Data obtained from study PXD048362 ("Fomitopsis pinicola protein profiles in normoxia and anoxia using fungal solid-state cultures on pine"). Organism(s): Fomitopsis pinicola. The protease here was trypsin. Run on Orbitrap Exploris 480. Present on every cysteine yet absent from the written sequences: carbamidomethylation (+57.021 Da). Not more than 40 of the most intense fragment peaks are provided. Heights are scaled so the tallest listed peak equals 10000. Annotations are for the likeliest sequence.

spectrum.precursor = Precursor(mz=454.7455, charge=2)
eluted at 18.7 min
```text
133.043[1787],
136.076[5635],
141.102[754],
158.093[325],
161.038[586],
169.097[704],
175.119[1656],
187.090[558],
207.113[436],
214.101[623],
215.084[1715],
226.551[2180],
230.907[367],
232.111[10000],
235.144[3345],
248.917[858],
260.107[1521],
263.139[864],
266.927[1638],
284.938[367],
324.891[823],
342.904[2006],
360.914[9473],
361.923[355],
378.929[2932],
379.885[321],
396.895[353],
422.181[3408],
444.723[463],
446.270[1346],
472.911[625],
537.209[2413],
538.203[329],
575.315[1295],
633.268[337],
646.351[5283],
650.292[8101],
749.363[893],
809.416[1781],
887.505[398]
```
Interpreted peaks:
y_1	175.119
y_4	446.270
y_5	575.315
y_6	646.351
y_7	809.416
b_2	263.139
y_1-NH3	158.093
a_2	235.144
imm Y	136.076
Hits:
1) VYAEATVR, probability 0.99
Mods: none
Theoretical neutral mass: 907.4763 Da
Precursor error: +0.1 ppm
Share of listed intensity explained: 27%
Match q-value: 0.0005
Measured neutral mass: 907.476 Da
Residues the ladder does not order: A5-V7
Probably co-isolated: CVLDSCR/2 at m/z 455.20, with b_2 260.107, y_3 422.181, y_4 537.209, y_5 650.292, y_6 749.363